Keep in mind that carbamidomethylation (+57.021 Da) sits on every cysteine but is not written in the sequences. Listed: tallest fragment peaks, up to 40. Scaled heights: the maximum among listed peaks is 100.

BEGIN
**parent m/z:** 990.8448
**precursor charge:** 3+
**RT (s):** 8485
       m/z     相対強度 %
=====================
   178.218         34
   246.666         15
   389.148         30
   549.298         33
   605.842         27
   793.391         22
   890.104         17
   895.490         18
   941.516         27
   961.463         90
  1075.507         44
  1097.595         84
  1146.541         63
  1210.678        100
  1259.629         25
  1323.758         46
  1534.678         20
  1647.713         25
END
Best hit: LGRPTLSSEVGIIICDIANPASLDEMAK
Confidence: 0.90
Elemental formula: C127H216N34O43S2 | Mass error: -2.6 ppm | Intensity explained: 82% | Protein's organism: Homo sapiens | Precursor neutral mass: 2969.513 Da | Stretches of unproven order: L1-E9, V10-G11, C15-D16, P20-K28
Fragment matches: 389.148 -> ICD internal | 549.298 -> b11++ | 605.842 -> b12++ | 941.516 -> b9 | 961.463 -> y9 | 1075.507 -> y10 | 1097.595 -> b11 | 1146.541 -> y11 | 1210.678 -> b12 | 1259.629 -> y12 | 1323.758 -> b13 | 1534.678 -> y14

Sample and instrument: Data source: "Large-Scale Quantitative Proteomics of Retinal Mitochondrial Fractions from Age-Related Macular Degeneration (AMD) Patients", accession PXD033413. This sample is of Homo sapiens origin. Experimental condition: material: retinal pigment epithelium, organelle-enriched fraction; clinical group: no AMD (Minnesota Grading System stage 1). Proteolysis: trypsin. Mass spectrometer: Orbitrap Fusion Lumos.